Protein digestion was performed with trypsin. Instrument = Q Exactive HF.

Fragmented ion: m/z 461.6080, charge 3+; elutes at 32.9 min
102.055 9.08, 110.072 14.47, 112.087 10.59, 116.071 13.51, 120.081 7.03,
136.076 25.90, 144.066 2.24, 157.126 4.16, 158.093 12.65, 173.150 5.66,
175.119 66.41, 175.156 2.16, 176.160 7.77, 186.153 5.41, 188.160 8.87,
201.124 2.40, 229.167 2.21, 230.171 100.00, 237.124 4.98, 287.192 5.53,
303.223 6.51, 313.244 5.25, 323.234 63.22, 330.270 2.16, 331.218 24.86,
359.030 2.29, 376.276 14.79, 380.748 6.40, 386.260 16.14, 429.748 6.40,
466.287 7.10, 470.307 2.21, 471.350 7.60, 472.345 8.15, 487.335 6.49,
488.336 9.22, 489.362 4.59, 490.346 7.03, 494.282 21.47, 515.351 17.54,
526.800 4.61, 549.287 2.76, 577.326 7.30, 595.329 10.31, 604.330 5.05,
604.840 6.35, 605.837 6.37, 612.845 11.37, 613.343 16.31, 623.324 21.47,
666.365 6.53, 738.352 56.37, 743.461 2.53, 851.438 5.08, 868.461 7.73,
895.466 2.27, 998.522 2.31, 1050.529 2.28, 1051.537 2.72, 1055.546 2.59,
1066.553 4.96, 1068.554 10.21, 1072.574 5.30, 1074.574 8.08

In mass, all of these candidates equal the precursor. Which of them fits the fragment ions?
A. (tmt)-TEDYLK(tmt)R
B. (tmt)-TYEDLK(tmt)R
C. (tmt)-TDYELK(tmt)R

B = (tmt)-TYEDLK(tmt)R. The counts of b and y ions that match are 7 for A, 9 for B and 7 for C.

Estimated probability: 99%
Identified fragments:
whole tag	230.171
y1+	175.119
y3++	323.234
b4+	738.352
Imm-Y	136.076
b1+	331.218
b2+	494.282
b3+	623.324
y2-NH3+	515.351
y1-NH3+	158.093
Imm-R-NH3	112.087
a3+	595.329
Imm-E	102.055
internal LK(tmt)	471.350
a2+	466.287
a1+	303.223
y4++	380.748
b5+	851.438
y6++	526.800
y4-NH3+	743.461